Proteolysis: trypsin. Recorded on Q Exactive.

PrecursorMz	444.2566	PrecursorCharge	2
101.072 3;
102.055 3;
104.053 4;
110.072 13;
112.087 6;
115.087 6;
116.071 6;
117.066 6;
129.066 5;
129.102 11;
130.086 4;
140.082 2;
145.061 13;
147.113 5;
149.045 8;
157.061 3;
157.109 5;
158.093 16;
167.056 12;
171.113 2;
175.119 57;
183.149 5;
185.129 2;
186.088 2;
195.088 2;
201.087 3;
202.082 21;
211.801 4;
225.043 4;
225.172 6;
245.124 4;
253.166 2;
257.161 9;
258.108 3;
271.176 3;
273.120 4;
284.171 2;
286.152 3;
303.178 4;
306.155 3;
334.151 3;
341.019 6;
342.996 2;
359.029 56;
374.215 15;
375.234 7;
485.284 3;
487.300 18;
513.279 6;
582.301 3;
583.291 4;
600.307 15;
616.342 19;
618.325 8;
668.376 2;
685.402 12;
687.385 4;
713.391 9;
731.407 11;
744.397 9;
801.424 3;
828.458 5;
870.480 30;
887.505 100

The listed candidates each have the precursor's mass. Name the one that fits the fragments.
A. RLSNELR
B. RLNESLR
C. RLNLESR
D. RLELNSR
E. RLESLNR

RLNESLR (B). Counting the matched b and y ions gives 5 for A, 7 for B, 4 for C, 4 for D and 4 for E.

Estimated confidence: almost certain
Fragment ions: precursor at 887.505 | y1 at 175.119 | y1-NH3 at 158.093 | b5 at 600.307 | a6 at 685.402 | y6 at 731.407 | b6 at 713.391 | y5 at 618.325 | y3 at 375.234 | imm(R-NH3) at 112.087 | b4 at 513.279 | y1-H2O at 157.109 | b5-NH3 at 583.291 | a4 at 485.284 | imm(E) at 102.055 | y2-NH3 at 271.176 | b5-H2O at 582.301 | b2-NH3 at 253.166